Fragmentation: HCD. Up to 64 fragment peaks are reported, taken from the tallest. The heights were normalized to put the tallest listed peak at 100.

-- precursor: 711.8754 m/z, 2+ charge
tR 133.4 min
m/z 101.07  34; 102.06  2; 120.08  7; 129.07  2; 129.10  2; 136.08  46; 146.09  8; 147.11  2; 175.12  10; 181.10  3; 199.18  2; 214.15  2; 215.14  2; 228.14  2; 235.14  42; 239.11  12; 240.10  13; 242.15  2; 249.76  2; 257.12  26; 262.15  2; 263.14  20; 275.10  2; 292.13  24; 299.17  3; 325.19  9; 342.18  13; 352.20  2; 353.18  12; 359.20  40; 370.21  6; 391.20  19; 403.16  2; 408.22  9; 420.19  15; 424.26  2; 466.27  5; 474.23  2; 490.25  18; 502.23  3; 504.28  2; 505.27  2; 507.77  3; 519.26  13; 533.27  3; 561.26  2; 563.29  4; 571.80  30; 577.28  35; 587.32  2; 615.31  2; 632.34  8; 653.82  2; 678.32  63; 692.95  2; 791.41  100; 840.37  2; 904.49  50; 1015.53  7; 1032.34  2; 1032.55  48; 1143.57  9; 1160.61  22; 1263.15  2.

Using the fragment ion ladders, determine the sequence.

The neutral mass of the precursor (m/z 711.8754, 2+) is 1421.736 Da.

y ladder, read from the C-terminal end, beginning with water plus a proton (19.018):
y1 175.12: +156.10 = R
y2 262.15: +87.03 = S
y3 359.20: +97.05 = P
y4 490.25: +131.05 = M
y5 577.28: +87.03 = S
y6 678.32: +101.04 = T
y7 791.41: +113.09 = L/I
y8 904.49: +113.08 = L/I
y9 1032.55: +128.06 = Q
y10 1160.61: +128.06 = Q
Mass difference, last y ion to MH+: 262.13 = a gap consistent with V + Y

Reading from the N-terminal end, the b series starts at a proton (1.007):
b2 263.14: +262.13 = a gap consistent with V + Y
b3 391.20: +128.06 = Q
b4 519.26: +128.06 = Q
b5 632.34: +113.08 = L/I

From these steps alone: {262.13}QQLLTSMPSR. Any L could be I.

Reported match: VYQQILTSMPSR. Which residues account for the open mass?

Gap 262.13 -> VY (262.132)
Its calculated mass is 1421.734 Da, and the precursor gives 1421.736.

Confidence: 99%
Assignments:
175.12 y1
262.15 y2
359.20 y3
490.25 y4
577.28 y5
678.32 y6
791.41 y7
904.49 y8
1032.55 y9
1160.61 y10
263.14 b2
391.20 b3
519.26 b4
632.34 b5
342.18 y3-NH3
1015.53 y9-NH3
507.77 y9-H2O^2
571.80 y10-H2O^2
653.82 y11-NH3^2
502.23 b4-NH3
235.14 a2
214.15 int(QI-CO)
215.14 int(LT)
242.15 int(QI)
257.12 int(QQ)
292.13 int(YQ)
370.21 int(QQI)
420.19 int(YQQ)
533.27 int(YQQI)
101.07 Imm-Q
136.08 Imm-Y